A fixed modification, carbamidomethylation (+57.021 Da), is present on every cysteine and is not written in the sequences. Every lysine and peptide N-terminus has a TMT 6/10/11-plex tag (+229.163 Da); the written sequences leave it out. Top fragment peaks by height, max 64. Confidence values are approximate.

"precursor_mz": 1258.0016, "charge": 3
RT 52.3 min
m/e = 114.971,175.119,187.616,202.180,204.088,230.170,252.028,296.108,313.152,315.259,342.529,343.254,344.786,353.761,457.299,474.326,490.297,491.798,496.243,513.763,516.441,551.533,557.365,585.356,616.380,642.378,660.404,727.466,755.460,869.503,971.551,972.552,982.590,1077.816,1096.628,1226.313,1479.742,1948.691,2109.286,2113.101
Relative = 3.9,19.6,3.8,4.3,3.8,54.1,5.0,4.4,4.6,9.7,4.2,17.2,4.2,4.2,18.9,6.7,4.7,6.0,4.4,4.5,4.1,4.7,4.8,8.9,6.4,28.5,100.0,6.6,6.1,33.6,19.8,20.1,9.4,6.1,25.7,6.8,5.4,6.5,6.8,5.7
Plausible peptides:
#1 LNQGININPM(ox)LSDETNLCNGKPVDGLTTLR | probable
Formula: C154[13C]8H273N43[15N]2O53S2 | Precursor error: +3.4 ppm | Explained intensity: 77% | Backbone bonds with an ion: 12 of 29 | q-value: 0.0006 | Protein match: Proteoglycan 4 (Prg4, Q9JM99) | Protein positions: 778-807 | Precursor neutral mass: 3770.983 Da
Assignments:
| m/z | ion |
|---|---|
| 660.40 | y6 |
| 230.17 | intact tag |
| 869.50 | b6 |
| 642.38 | b4 |
| 1096.63 | b8 |
| 972.55 | y9 13C |
| 971.55 | y9 |
| 175.12 | y1 |
| 457.30 | b2 |
| 343.25 | b1 |
| 315.26 | a1 |
| 982.59 | b7 |
| 585.36 | b3 |
| 727.47 | a5 |
| 755.46 | b5 |
| 557.37 | a3 |
| 490.30 | y4 |

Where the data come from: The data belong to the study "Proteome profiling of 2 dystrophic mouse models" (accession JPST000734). The sample was prepared from Mus musculus. Enzyme used for proteolysis: trypsin. Spectra from Q Exactive, fragmentation method HCD.